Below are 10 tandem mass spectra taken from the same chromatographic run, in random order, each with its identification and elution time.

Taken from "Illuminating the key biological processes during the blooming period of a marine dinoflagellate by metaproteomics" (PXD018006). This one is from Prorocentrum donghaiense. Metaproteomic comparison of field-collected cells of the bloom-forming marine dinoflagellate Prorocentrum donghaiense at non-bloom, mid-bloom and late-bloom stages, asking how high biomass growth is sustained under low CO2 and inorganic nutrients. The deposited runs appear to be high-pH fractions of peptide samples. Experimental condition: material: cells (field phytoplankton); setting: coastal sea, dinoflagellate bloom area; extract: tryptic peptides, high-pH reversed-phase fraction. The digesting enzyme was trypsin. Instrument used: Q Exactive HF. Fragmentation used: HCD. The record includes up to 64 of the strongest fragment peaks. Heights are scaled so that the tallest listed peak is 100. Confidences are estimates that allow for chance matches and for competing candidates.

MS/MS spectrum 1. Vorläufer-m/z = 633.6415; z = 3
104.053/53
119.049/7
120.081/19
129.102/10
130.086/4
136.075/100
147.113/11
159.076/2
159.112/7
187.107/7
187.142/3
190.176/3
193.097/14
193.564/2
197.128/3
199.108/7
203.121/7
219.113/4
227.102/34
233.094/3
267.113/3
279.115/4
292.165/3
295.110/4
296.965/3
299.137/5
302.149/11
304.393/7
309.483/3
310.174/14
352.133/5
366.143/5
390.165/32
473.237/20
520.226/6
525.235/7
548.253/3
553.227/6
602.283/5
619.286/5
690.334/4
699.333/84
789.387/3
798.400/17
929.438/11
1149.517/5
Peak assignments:
- y1, 147.113
- y2, 310.174
- y3, 473.237
- y4, 602.283
- y5, 699.333
- y6, 798.400
- y7, 929.438
- y9, 1149.517
- b2, 187.107
- y1-H2O, 129.102
- y1-NH3, 130.086
- y2-H2O, 292.165
- b6-H2O, 619.286
- b8-H2O, 789.387
- a2, 159.112
- int VP, 197.128
- int PE-CO, 199.108
- int FA, 219.113
- int PE, 227.102
- int YM-CO, 267.113
- int MF, 279.115
- int YM, 295.110
- int GYM, 352.133
- int SMF, 366.143
- int PEY, 390.165
- int PEYY, 553.227
- M immonium, 104.053
- F immonium, 120.081
- Y immonium, 136.075
Leading candidate: VSMFATIGYMVPEYYK 0.99
RT: 53.9 min

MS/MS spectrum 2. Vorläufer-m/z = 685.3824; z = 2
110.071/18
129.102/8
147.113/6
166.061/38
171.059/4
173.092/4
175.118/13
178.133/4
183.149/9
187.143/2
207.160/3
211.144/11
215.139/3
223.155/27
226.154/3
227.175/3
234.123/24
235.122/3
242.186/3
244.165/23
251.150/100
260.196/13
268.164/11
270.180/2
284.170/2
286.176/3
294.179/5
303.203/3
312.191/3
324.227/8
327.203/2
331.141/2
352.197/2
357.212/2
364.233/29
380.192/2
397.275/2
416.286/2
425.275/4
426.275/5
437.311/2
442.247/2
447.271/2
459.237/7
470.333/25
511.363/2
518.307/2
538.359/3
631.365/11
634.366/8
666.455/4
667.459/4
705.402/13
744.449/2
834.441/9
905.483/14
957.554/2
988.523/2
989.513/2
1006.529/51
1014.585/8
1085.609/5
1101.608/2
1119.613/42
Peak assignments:
- y1, 175.118
- y5, 634.366
- y6, 705.402
- y7, 834.441
- y8, 905.483
- y9, 1006.529
- y10, 1119.613
- b2, 251.150
- b3, 364.233
- y9-H2O, 988.523
- y10-H2O, 1101.608
- b4-H2O, 447.271
- b5-H2O, 518.307
- a2, 223.155
- int TA, 173.092
- int IT-CO, 187.143
- int IT, 215.139
- int ITA-H2O, 268.164
- int ITA, 286.176
- int HIT, 352.197
- H immonium, 110.071
Leading candidate: IHITAEAPFSKR 0.99
RT: 25.1 min

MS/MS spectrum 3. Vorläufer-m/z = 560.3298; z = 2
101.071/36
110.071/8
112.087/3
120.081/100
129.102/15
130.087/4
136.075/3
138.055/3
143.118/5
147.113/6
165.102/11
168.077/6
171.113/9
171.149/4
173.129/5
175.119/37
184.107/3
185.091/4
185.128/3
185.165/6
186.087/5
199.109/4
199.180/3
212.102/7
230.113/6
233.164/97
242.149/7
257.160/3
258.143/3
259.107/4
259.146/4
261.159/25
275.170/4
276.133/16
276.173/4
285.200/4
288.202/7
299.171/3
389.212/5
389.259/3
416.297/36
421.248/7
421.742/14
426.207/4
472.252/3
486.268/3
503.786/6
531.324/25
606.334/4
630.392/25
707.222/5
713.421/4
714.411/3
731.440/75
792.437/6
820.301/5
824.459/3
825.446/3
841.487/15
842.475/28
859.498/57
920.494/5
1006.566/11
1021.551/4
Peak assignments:
- y1, 175.119
- y2, 288.202
- y3, 416.297
- y4, 531.324
- y5, 630.392
- y6, 731.440
- y7, 859.498
- y8, 1006.566
- y8²⁺, 503.786
- b2, 261.159
- y4-H2O²⁺, 257.160
- y6-NH3, 714.411
- y7-H2O, 841.487
- y7-NH3, 842.475
- y7-H2O²⁺, 421.248
- y7-NH3²⁺, 421.742
- b4-H2O, 472.252
- a2, 233.164
- int QT-H2O, 212.102
- int QT, 230.113
- int FQ, 276.133
- Q immonium, 101.071
- R-NH3 immonium, 112.087
- F immonium, 120.081
Leading candidate: LFQTVDKIR 0.99
RT: 25.3 min

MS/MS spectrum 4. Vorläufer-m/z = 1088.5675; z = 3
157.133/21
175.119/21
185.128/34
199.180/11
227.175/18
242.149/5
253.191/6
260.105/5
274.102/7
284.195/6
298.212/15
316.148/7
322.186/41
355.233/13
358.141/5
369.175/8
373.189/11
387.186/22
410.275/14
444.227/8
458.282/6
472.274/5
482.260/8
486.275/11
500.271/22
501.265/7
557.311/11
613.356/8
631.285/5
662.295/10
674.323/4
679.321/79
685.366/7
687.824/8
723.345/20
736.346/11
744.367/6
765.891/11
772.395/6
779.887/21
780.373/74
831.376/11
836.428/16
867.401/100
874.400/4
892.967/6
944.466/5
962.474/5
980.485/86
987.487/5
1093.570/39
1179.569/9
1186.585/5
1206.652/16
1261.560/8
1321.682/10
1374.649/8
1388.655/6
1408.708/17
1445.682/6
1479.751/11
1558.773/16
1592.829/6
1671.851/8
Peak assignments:
- y1, 175.119
- y2, 322.186
- y5, 679.321
- y6, 780.373
- y7, 867.401
- y8, 980.485
- y9, 1093.570
- y10, 1206.652
- y11, 1321.682
- y12, 1408.708
- y13, 1479.751
- y14, 1592.829
- b2, 185.128
- b3, 298.212
- b4, 355.233
- b5, 486.275
- b6, 557.311
- b7, 685.366
- b8, 772.395
- b13, 1388.655
- b14, 1445.682
- b14²⁺, 723.345
- b15, 1558.773
- b15²⁺, 779.887
- b16, 1671.851
- b16²⁺, 836.428
- b17²⁺, 892.967
- y5-NH3, 662.295
- y8-H2O, 962.474
- a2, 157.133
- a5, 458.282
- int LL-CO, 199.180
- int LL, 227.175
- int GMA, 260.105
- int ASD, 274.102
- int LLG, 284.195
- int SDL, 316.148
- int PME, 358.141
- int LGMA, 373.189
- int LASD, 387.186
Leading candidate: ALLGMAQSSYHTQGIILASDLILSTPMEFR 0.99
RT: 56.1 min

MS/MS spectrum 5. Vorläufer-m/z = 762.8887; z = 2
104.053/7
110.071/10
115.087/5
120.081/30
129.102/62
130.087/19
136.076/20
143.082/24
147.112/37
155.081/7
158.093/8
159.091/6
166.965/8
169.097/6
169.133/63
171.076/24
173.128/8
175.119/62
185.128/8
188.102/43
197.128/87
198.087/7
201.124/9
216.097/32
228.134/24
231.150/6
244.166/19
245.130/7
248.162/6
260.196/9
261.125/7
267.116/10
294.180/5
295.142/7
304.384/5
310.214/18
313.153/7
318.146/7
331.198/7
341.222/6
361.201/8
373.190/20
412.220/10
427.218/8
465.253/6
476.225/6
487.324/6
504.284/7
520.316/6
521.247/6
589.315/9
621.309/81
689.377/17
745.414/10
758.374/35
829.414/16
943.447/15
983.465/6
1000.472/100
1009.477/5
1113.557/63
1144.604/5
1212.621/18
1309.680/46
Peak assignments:
- y1, 175.119
- y2, 361.201
- y4, 621.309
- y5, 758.374
- y6, 829.414
- y7, 943.447
- y8, 1000.472
- y9, 1113.557
- y10, 1212.621
- y11, 1309.680
- b2, 216.097
- b3, 313.153
- b4, 412.220
- y1-NH3, 158.093
- y8-NH3, 983.465
- b2-H2O, 198.087
- b3-H2O, 295.142
- a2, 188.102
- int PV-CO, 169.133
- int PV, 197.128
- int PVI, 310.214
- H immonium, 110.071
- Y immonium, 136.076
- W immonium, 159.091
Leading candidate: NTPVIGNAHPYWR 0.99
RT: 29.5 min

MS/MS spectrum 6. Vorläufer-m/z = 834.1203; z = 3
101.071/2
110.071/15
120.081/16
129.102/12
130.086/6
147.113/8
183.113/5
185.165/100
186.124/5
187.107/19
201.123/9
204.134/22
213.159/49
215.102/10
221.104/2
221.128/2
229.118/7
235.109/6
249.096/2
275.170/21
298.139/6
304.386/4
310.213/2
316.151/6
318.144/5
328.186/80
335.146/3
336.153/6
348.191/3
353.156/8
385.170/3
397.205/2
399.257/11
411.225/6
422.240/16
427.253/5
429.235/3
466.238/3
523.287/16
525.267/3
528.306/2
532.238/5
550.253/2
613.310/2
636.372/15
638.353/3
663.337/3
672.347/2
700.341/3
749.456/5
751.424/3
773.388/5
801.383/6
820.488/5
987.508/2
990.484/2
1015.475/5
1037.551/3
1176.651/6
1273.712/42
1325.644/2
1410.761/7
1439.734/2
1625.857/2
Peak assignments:
- y1, 147.113
- y2, 204.134
- y3, 275.170
- y4, 422.240
- y5, 523.287
- y6, 636.372
- y7, 749.456
- y8, 820.488
- y12, 1176.651
- y13, 1273.712
- y14, 1410.761
- y16, 1625.857
- y20²⁺, 1037.551
- b2, 213.159
- b3, 328.186
- b4, 427.253
- b5, 528.306
- y1-H2O, 129.102
- y1-NH3, 130.086
- y2-H2O, 186.124
- y2-NH3, 187.107
- a2, 185.165
- a4, 399.257
- int VT-H2O, 183.113
- int VT, 201.123
- int DV, 215.102
- int LD, 229.118
- int SF, 235.109
- int DVT-H2O, 298.139
- int DVT, 316.151
- int TSF-H2O, 318.144
- int SQH-H2O, 335.146
- int TSF, 336.153
- int SFL, 348.191
- int SQH, 353.156
- int LDVT, 429.235
- int LSQH, 466.238
- int PGGELA, 525.267
- Q immonium, 101.071
- H immonium, 110.071
- F immonium, 120.081
Leading candidate: VLDVTSFLSQHPGGELAILTFAGK 0.99
RT: 55.0 min

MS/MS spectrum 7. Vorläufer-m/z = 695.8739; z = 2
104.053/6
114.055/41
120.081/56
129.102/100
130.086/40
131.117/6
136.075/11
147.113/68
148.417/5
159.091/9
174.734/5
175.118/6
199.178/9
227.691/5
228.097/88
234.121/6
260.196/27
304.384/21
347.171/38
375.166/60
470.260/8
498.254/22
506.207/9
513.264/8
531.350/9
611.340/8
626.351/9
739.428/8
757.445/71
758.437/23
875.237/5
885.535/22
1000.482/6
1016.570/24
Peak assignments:
- y1, 147.113
- y2, 260.196
- y5, 531.350
- y7, 757.445
- y8, 885.535
- y9, 1016.570
- b1, 114.055
- b2, 228.097
- b3, 375.166
- b4, 506.207
- y1-H2O, 129.102
- y1-NH3, 130.086
- y7-H2O, 739.428
- a3, 347.171
- int PESAL, 498.254
- int PESALL, 611.340
- M immonium, 104.053
- F immonium, 120.081
Leading candidate: [+42.0106]-ANFMKPESALLK 0.99
RT: 42.8 min

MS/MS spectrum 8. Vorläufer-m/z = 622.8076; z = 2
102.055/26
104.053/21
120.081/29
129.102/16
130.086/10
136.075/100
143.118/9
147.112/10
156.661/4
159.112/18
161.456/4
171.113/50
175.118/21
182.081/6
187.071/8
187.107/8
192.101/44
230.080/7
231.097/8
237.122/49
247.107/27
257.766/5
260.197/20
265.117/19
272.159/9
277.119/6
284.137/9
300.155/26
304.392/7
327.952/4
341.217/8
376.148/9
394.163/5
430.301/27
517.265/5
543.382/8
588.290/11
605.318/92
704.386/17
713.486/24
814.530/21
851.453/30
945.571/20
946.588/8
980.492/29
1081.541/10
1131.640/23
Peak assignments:
- y1, 175.118
- y4, 605.318
- y5, 704.386
- y6, 851.453
- y7, 980.492
- y8, 1081.541
- b2, 265.117
- b3, 394.163
- y4-NH3, 588.290
- b2-H2O, 247.107
- b3-H2O, 376.148
- a2, 237.122
- int TE, 231.097
- int EF, 277.119
- int PW, 284.137
- E immonium, 102.055
- F immonium, 120.081
- Y immonium, 136.075
Leading candidate: YTEFVPWFR 0.99
RT: 49.7 min

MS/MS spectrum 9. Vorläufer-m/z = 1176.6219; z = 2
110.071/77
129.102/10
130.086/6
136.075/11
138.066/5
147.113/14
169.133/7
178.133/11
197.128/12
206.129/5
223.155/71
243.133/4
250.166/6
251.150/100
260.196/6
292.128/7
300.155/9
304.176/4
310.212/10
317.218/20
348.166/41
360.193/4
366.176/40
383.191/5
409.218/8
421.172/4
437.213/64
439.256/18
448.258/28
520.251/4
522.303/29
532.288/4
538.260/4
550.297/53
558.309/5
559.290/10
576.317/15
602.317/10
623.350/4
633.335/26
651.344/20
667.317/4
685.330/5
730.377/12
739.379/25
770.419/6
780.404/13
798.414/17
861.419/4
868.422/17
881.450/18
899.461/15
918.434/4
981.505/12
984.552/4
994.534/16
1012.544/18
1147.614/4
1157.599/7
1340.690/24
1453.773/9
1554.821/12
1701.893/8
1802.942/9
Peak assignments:
- y1, 147.113
- y2, 260.196
- y3, 317.218
- y4, 448.258
- y5, 576.317
- y6, 739.379
- y7, 868.422
- y8, 981.505
- y11, 1340.690
- y12, 1453.773
- y13, 1554.821
- y14, 1701.893
- y15, 1802.942
- b2, 251.150
- b3, 366.176
- b4, 437.213
- b5, 550.297
- b6, 651.344
- b7, 798.414
- b8, 899.461
- b9, 1012.544
- y1-H2O, 129.102
- y1-NH3, 130.086
- y5-NH3, 559.290
- b3-H2O, 348.166
- b5-H2O, 532.288
- b6-H2O, 633.335
- b7-H2O, 780.404
- b8-H2O, 881.450
- b9-H2O, 994.534
- b10-H2O, 1157.599
- a2, 223.155
- a4, 409.218
- a5, 522.303
- a6, 623.350
- a7, 770.419
- a9, 984.552
- int PV-CO, 169.133
- int PV, 197.128
- int IE, 243.133
- int YQ, 292.128
- int LDA, 300.155
- int PVI, 310.212
- int YPV, 360.193
- int EYQ, 421.172
- int PVIE, 439.256
- int PVIEY, 602.317
- int PVIEYQ, 730.377
- H immonium, 110.071
- Y immonium, 136.075
Leading candidate: HLDALTFTLYPVIEYQMGLK 0.99
RT: 55.3 min

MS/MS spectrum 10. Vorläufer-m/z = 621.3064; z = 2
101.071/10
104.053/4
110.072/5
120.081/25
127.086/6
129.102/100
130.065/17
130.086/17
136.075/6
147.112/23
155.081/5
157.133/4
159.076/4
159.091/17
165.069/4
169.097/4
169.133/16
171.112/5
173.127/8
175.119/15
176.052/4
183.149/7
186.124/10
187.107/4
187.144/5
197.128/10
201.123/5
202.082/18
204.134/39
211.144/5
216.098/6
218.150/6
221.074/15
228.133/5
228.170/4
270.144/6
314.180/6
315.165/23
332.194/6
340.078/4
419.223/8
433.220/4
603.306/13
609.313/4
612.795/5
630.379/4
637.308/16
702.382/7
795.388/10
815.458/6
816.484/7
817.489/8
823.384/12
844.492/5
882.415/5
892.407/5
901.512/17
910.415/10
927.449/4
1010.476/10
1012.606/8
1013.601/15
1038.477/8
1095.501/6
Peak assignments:
- y1, 147.112
- y2, 204.134
- y3, 332.194
- y4, 419.223
- b3, 433.220
- b5, 637.308
- b6, 823.384
- b7, 910.415
- b8, 1038.477
- b9, 1095.501
- y1-H2O, 129.102
- y1-NH3, 130.086
- y2-H2O, 186.124
- y2-NH3, 187.107
- y3-H2O, 314.180
- y3-NH3, 315.165
- b7-H2O, 892.407
- a5, 609.313
- a6, 795.388
- a8, 1010.476
- p-NH3²⁺, 612.795
- Q immonium, 101.071
- F immonium, 120.081
- W immonium, 159.091
Leading candidate: RFEGFWSQGK 0.99
RT: 32.5 min